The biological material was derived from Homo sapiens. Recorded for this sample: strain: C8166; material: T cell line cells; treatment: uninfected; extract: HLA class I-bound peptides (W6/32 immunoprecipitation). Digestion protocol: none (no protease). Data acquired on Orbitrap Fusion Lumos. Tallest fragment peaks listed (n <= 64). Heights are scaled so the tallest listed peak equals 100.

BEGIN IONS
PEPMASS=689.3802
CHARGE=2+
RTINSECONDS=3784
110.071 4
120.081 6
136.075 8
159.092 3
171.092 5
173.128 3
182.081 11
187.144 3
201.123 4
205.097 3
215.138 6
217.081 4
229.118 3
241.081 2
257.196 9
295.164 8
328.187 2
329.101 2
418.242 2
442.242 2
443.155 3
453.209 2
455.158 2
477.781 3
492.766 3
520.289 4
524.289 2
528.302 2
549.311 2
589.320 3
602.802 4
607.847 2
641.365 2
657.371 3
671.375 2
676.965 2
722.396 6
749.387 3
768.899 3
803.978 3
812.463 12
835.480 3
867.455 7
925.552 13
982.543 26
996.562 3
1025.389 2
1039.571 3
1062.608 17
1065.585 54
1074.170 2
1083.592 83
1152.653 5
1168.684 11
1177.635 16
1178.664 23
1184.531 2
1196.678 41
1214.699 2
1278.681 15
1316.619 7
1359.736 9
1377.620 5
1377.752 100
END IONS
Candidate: VTDHLRLFTLY (very strong, 99%)
Mods: none; Precursor error: +0.4 ppm; Protein match: Telomerase protein component 1 (TEP1, Q99973); Residues: 1368-1378; Taxon: Homo sapiens
Explained peaks: 182.081 -> y1, 295.164 -> y2, 812.463 -> y6, 925.552 -> y7, 1062.608 -> y8, 1177.635 -> y9, 589.320 -> y9²⁺, 1278.681 -> y10, 201.123 -> b2, 453.209 -> b4, 722.396 -> b6, 835.480 -> b7, 418.242 -> b7²⁺, 982.543 -> b8, 1083.592 -> b9, 1196.678 -> b10, 1065.585 -> b9-H2O, 1178.664 -> b10-H2O, 173.128 -> a2, 1168.684 -> a10, 1377.752 -> precursor, 187.144 -> internal-TL-CO, 215.138 -> internal-TL, 217.081 -> internal-TD, 110.071 -> imm H, 120.081 -> imm F, 136.075 -> imm Y